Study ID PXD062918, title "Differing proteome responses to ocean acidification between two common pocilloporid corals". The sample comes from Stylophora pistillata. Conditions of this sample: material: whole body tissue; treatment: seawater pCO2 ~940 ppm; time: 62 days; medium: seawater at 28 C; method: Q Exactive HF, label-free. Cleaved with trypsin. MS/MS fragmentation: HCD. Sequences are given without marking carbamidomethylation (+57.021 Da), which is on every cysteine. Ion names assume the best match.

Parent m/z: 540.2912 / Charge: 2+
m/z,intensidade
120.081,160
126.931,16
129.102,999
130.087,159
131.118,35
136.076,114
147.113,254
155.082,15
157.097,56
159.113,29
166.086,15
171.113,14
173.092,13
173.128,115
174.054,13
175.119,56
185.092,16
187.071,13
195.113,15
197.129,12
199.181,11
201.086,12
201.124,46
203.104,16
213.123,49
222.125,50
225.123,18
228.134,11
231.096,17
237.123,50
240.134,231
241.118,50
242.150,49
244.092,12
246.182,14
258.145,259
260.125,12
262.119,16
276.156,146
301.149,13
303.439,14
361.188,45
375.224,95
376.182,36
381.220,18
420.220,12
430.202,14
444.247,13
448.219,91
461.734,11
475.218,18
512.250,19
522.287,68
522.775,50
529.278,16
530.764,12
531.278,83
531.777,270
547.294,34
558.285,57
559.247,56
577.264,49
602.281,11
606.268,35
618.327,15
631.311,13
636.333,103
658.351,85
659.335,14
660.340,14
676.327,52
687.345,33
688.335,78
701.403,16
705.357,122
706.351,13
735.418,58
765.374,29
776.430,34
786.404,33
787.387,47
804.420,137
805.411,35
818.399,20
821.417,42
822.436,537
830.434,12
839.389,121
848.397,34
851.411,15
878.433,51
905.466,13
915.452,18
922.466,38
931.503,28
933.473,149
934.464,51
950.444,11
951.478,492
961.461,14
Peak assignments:
147.113  y1
276.156  y2
375.224  y3
522.287  y4
636.333  y5
735.418  y6
822.436  y7
951.478  y8
258.145  b2
444.247  b4
558.285  b5
705.357  b6
804.420  b7
933.473  b8
129.102  y1-18
130.087  y1-17
618.327  y5-18
805.411  y7-17
934.464  y8-17
240.134  b2-18
241.118  b2-17
687.345  b6-18
688.335  b6-17
786.404  b7-18
787.387  b7-17
915.452  b8-18
776.430  a7
531.278  precursor-18^2
531.777  precursor-17^2
262.119  internal NF
301.149  internal SVN
361.188  internal VNF
448.219  internal SVNF
120.081  imm F
Match: KESVNFVEK [0.99]
Modifications: none; Formula: C48H78N12O16; Calculated monoisotopic mass: 1078.5659 Da; Intensity explained: 72%; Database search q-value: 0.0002; From protein: Epsilon-sarcoglycan (Sgce, A0A2B4SZ15); Location: 142-150